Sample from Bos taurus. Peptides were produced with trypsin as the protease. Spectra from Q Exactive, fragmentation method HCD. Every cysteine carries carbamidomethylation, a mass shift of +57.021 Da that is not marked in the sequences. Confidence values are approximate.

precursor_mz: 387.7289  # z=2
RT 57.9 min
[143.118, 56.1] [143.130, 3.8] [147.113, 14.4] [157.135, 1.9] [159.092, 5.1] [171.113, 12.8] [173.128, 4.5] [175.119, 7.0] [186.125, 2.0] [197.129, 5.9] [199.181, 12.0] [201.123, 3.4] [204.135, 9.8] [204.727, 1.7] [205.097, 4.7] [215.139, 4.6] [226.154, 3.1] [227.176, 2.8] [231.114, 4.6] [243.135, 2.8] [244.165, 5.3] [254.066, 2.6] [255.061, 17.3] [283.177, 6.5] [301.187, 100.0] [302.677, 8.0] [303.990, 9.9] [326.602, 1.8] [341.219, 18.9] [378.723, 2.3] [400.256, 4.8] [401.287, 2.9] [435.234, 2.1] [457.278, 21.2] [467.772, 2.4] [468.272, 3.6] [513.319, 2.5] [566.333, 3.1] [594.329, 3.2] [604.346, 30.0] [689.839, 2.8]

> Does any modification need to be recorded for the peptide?
No.

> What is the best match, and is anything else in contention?
1. GLFGVPGK (confidence 0.99)

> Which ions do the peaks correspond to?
{"143.12": "a2", "147.11": "y1", "171.11": "b2", "186.13": "y2-H2O", "197.13": "internal VP", "204.14": "y2", "205.10": "internal FG", "283.18": "y3-H2O", "301.19": "y3", "302.68": "y6(2+)", "378.72": "prec-H2O(2+)", "400.26": "y4", "457.28": "y5", "604.35": "y6"}